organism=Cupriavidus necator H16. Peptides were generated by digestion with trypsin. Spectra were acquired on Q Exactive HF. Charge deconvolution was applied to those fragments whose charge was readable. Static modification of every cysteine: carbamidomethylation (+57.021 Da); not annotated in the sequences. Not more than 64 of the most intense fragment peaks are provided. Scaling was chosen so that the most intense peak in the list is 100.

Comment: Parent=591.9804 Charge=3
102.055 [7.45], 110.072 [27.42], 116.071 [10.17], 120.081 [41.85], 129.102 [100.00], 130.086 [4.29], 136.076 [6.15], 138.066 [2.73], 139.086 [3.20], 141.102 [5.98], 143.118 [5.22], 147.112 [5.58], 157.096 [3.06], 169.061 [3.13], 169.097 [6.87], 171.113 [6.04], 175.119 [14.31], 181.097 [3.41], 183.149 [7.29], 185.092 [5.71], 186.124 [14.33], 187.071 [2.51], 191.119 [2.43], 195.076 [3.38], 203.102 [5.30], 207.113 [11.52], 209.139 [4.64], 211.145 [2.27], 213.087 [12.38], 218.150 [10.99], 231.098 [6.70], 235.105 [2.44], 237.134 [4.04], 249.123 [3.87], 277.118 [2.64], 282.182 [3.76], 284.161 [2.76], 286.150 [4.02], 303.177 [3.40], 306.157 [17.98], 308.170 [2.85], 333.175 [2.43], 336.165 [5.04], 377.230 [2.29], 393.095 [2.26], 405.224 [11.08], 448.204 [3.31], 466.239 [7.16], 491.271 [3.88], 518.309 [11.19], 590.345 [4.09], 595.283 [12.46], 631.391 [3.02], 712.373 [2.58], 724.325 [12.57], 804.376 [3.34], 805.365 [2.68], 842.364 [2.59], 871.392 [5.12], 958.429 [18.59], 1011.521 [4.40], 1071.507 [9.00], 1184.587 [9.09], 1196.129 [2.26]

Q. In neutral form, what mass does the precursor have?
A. 1772.919 Da, i.e. (m/z − 1.00728) × 3.

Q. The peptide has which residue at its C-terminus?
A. R, that is, arginine.

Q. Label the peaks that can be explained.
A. imm. F at 120.081 | imm. H at 110.072 | y7+ at 958.429 | int(PAH) at 306.157 | b2+ at 186.124 | y1+ at 175.119 | y5+ at 724.325 | y4+ at 595.283 | int(PAHVL) at 518.309 | int(PAHV) at 405.224 | y9+ at 1184.587 | y8+ at 1071.507 | imm. E at 102.055 | y3+ at 466.239 | b2-NH3+ at 169.097 | imm. Y at 136.076 | y6+ at 871.392 | b6+ at 590.345 | b5-H2O++ at 237.134 | y2-NH3+ at 286.150 | b5+ at 491.271 | y2+ at 303.177 | int(PAHVLL) at 631.391 | int(AHV) at 308.170

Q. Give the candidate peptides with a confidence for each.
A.
* GKPAHVLLSFEEYQR (prob. 0.99)

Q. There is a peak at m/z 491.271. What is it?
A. Peak at m/z 491.271, assigned b5+: the first 5 residues (GKPAH), charge 1+.